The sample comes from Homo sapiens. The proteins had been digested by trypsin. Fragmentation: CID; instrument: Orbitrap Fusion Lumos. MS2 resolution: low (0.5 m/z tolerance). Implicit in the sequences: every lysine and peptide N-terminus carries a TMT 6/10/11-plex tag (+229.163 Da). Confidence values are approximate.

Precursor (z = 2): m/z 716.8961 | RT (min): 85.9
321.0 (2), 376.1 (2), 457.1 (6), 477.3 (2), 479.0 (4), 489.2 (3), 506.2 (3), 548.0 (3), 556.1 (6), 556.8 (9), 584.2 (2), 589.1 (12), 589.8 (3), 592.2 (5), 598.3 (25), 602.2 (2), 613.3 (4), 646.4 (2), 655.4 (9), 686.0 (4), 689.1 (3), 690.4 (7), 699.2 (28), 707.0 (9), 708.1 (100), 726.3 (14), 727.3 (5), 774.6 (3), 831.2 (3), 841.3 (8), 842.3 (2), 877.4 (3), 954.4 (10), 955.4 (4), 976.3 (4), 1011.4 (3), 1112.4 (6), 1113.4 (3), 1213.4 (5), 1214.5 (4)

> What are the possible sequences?
GAVVGIDLGTTNS - 0.99

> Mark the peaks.
p-H2O^2 708.1 | b6 726.3 | b8 954.4 | y7 707.0 | b7 841.3 | b4 556.1 | b3 457.1 | b10 1112.4 | y6 592.2 | b11 1213.4 | b6+i 727.3 | y10 976.3 | b5 613.3 | b8+i 955.4 | y5 479.0 | b11+i 1214.5 | y9 877.4 | b10+i 1113.4 | y7-H2O 689.1 | b9 1011.4 | b7+i 842.3 | y3 321.0

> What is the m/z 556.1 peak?
At m/z 556.1: b4, corresponding to the first 4 residues (GAVV), charge 1+.

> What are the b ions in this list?
b3, b4, b5, b6, b7, b8, b9, b10 and b11.

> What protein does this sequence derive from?
Stress-70 protein, mitochondrial (HSPA9, P38646), residues 53 to 65.

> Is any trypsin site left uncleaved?
No, none.